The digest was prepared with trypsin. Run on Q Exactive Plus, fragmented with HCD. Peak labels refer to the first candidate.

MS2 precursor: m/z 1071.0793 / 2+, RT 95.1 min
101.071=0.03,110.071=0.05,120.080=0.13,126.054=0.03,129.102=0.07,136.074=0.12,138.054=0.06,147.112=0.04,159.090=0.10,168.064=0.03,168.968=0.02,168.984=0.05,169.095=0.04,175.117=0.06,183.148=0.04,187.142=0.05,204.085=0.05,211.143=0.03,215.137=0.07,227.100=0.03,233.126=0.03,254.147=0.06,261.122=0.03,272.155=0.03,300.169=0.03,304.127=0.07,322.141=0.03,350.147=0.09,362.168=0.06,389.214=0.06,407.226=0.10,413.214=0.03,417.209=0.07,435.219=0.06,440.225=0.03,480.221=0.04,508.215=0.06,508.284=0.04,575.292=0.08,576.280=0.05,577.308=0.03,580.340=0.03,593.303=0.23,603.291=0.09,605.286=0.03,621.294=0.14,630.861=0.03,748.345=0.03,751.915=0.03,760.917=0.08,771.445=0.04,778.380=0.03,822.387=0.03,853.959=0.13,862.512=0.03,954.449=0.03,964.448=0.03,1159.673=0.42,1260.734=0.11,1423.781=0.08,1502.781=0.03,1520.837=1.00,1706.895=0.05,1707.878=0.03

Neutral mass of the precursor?
The calculation (m/z − 1.00728) × 2 returns 2140.144 Da.

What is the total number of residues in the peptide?
18 residues in total.

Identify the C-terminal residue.
Arginine (R).

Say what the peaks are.
101.071,imm Q
136.074,imm Y
159.090,imm W
175.117,y1
233.126,internal PY-28
254.147,b3-18
261.122,internal PY
272.155,b3
350.147,internal YW
362.168,internal PYT
407.226,a4
417.209,b4-18
435.219,b4
508.215,internal GTYW
508.284,y4
580.340,y10^2
593.303,a5
603.291,b5-18
621.294,b5
630.861,y11^2
751.915,y13-18^2
760.917,y13^2
853.959,y14^2
862.512,y7
964.448,b8-18
1159.673,y10
1260.734,y11
1423.781,y12
1502.781,b13-18
1520.837,y13
1706.895,y14

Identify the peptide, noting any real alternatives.
- LGTYWPYTPSIQLLYGLR - 0.99

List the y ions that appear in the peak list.
y1, y4, y7, y10, y11, y12, y13 and y14.

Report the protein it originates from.
Serine--glyoxylate aminotransferase (AGT1, Q56YA5), residues 243 to 260 (shared; other genes: 1).